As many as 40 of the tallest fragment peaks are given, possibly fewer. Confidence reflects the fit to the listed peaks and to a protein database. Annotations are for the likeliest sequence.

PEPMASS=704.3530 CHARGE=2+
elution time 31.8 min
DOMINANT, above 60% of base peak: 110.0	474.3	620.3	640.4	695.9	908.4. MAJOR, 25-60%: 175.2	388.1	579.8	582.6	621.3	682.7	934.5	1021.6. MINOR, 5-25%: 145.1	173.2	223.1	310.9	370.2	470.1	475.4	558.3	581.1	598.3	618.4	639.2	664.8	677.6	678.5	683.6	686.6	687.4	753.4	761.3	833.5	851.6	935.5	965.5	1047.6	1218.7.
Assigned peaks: 474.3 [y(4)], 934.5 [b(9)], 175.2 [y(1)], 935.5 [b(9) 13C], 965.5 [y(8)], 475.4 [y(4) 13C], 618.4 [y(11) 2+], 1047.6 [b(10)], 173.2 [b(2)], 558.3 [b(6)], 833.5 [y(7)-NH3], 1218.7 [y(11)-NH3], 145.1 [a(2)]
Candidate sequences:
1) TAGGRDFNDLVSR - 0.99
Calculated monoisotopic mass: 1406.6902 Da; Precursor mass error: +0.9 ppm; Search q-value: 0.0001; Species: Toxoplasma gondii; Precursor neutral mass: 1406.691 Da

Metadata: The sample analysed here came from Toxoplasma gondii. Digestion was done with trypsin. Acquisition instrument: Orbitrap Eclipse. Fragment masses are of low resolution, good to about 0.5 m/z.